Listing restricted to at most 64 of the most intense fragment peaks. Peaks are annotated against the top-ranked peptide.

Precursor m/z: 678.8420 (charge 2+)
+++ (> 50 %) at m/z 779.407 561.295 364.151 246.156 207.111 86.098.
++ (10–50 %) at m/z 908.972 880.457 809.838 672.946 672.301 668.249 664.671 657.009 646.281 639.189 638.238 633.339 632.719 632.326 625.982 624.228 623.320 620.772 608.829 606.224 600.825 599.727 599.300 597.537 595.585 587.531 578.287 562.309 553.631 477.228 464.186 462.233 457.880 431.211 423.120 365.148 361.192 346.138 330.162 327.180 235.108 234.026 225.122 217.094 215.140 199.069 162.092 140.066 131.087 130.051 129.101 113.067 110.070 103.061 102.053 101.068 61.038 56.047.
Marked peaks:
246.156	y2
462.233	y4
561.295	y5
632.326	y6
779.407	y7
880.457	y8
235.108	b2
364.151	b3
477.228	b4
578.287	b5
217.094	b2-H2O
346.138	b3-H2O
207.111	a2
431.211	int(SELT)
86.098	imm. L/I
What it could be:
- FSELTFAVTDAR [99%]
Modified residues: none
Molecular formula: C61H93N15O20
Calculated mass: 1355.6721 Da
Backbone bonds with an ion: 8 of 11
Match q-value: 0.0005
Order taken from the database: F1-S2, T9-D10, A11-R12

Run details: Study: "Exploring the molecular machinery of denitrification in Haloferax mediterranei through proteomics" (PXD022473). The sample was prepared from Haloferax mediterranei ATCC 33500. Recorded for this sample: strain: R-4 (ATCC 33500); material: membrane fraction (detergent micelles); genotype: wild type; treatment: anaerobic with 50 mM nitrate (denitrifying); time: 6 days anaerobic incubation; medium: 20% salt water with 0.5% yeast extract; extract: Triton X-100 solubilised membrane proteins; method: reversed-phase peptide LC, positive ESI QTOF, Auto MS/MS. Protein cleavage by trypsin. For these spectra the fragmentation method was CID.